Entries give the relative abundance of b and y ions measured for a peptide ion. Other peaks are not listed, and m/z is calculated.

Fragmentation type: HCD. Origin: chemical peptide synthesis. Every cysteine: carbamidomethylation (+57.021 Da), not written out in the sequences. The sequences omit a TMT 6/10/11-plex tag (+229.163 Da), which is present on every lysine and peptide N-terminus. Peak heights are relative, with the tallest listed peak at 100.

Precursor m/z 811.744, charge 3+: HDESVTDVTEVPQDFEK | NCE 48
  (184.118,8) "b1 2+"
  (241.632,21) "b2 2+"
  (306.153,36) "b3 2+"
  (349.669,73) "b4 2+"
  (367.229,55) "b1"
  (376.276,69) "y1"
  (399.203,8) "b5 2+"
  (449.727,4) "b6 2+"
  (482.256,95) "b2"
  (505.318,32) "y2"
  (507.241,16) "b7 2+"
  (611.299,65) "b3"
  (652.387,37) "y3"
  (698.331,100) "b4"
  (767.414,20) "y4"
  (797.399,26) "b5"
  (895.472,6) "y5"
  (898.447,6) "b6"
  (992.525,9) "y6"
  (1013.474,42) "b7"
  (1112.542,3) "b8"

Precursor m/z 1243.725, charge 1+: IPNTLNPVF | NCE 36
  (265.155,3) "y2"
  (343.254,100) "b1"
  (362.207,9) "y3"
  (440.307,4) "b2"
  (476.250,3) "y4"
  (554.350,18) "b3"
  (655.398,35) "b4"
  (768.482,18) "b5"
  (882.525,28) "b6"
  (901.478,1) "y8"
  (979.577,3) "b7"
  (1078.646,1) "b8"

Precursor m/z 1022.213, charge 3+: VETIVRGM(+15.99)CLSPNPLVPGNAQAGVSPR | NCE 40
  (175.119,5) "y1"
  (272.172,8) "y2"
  (329.239,7) "b1"
  (359.204,4) "y3"
  (458.281,8) "b2"
  (464.295,3) "b6 2+"
  (515.294,5) "y5"
  (527.275,4) "y11 2+"
  (559.329,7) "b3"
  (586.331,6) "y6"
  (672.413,9) "b4"
  (714.389,17) "y7"
  (746.397,4) "b11 2+"
  (771.481,8) "b5"
  (785.426,5) "y8"
  (851.945,12) "b13 2+"
  (899.469,3) "y9"
  (900.471,3) "b14 2+"
  (927.582,2) "b6"
  (956.491,9) "y10"
  (957.013,2) "b15 2+"
  (1006.547,1) "b16 2+"
  (1053.544,100) "y11"
  (1152.612,16) "y12"
  (1265.696,5) "y13"
  (1362.749,15) "y14"
  (1476.792,2) "y15"
  (1573.844,6) "y16"
  (1660.877,1) "y17"
  (1773.961,1) "y18"

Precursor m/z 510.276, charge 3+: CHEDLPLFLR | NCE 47
  (175.119,68) "y1"
  (264.134,63) "b2 2+"
  (288.203,15) "y2"
  (328.655,43) "b3 2+"
  (386.168,100) "b4 2+"
  (390.201,86) "b1"
  (435.271,29) "y3"
  (527.260,65) "b2"
  (548.355,42) "y4"
  (645.408,59) "y5"
  (656.302,7) "b3"
  (758.492,11) "y6"
  (771.329,34) "b4"
  (873.519,4) "y7"